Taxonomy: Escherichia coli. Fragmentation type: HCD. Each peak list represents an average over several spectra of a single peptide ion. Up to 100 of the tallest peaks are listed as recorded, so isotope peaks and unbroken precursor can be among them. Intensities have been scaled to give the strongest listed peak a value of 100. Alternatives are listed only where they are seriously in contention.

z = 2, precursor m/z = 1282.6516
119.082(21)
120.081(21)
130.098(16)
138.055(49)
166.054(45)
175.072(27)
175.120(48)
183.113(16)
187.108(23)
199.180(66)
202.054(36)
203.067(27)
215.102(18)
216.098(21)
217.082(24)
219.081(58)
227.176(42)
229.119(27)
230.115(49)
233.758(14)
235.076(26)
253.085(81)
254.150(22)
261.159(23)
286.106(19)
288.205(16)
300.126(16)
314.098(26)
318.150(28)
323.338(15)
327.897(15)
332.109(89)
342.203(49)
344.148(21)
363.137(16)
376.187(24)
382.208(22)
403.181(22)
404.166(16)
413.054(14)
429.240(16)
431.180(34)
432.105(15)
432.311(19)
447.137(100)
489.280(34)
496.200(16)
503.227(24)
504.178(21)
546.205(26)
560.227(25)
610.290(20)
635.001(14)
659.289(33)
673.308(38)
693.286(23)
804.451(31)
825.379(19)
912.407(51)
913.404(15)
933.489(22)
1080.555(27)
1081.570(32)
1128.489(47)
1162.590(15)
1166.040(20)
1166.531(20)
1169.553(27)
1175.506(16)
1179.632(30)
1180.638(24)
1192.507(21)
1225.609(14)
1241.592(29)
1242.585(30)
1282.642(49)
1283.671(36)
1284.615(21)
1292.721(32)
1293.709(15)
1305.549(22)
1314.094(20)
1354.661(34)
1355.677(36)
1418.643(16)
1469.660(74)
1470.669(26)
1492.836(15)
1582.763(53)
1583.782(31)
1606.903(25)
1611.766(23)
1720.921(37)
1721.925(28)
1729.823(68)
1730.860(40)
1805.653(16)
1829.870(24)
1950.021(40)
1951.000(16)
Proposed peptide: AM(ox)VQGITQNNAQIVFEALMSNLR - almost certain
Elemental formula: C109H182N32O35S2
Matched intensity: 19%
Bond coverage: 11 of 22
Order taken from the database: A1-M2, Q4-G5, I6-Q12, A17-M19, S20-N21
Ion assignments:
120.081 → Imm-F
175.120 → y1
219.081 → b2
254.150 → b3-64
288.205 → y2
318.150 → b3
382.208 → b4-64
489.280 → y4
503.227 → b5
804.451 → y7
933.489 → y8
1080.555 → y9
1081.570 → y9 isotope
1162.590 → y10-17
1179.632 → y10
1180.638 → y10 isotope
1282.642 → prec^2+
1292.721 → y11
1293.709 → y11 isotope